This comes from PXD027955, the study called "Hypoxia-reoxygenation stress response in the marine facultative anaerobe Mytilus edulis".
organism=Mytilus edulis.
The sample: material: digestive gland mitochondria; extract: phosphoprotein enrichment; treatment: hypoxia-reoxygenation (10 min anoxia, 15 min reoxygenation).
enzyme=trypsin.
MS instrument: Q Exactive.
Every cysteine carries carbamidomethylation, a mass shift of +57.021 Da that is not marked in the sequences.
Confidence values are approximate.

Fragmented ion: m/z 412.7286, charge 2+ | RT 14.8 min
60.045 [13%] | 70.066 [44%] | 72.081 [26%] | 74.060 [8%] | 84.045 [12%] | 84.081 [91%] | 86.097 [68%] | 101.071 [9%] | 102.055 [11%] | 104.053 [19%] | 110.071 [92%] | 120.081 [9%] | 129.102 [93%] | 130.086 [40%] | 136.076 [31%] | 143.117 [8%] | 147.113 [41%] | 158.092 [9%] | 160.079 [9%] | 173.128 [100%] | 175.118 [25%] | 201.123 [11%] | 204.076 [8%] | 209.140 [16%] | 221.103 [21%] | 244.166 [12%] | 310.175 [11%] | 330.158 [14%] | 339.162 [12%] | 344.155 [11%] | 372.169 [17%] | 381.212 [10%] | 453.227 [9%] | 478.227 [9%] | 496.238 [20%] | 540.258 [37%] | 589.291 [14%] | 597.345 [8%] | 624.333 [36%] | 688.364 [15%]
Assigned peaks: {"y1 +K": 147.113, "y2 +Y": 310.175, "y3 +A": 381.212, "y4 +D": 496.238, "y5 +K": 624.333, "b2 +SI": 201.123, "y1-H2O": 129.102, "y1-NH3": 130.086, "y4-H2O": 478.227, "a1": 60.045, "a2": 173.128, "imm(K-NH3)": 84.081, "imm(L/I)": 86.097, "imm(Y)": 136.076}
Best match: SIKDAYK (0.98)
Modified residues: none; Elemental formula: C37H61N9O12; Mass error: -1.6 ppm; Intensity explained: 55%; Cleavages seen: 5 of 6; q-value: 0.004; Measured neutral mass: 823.443 Da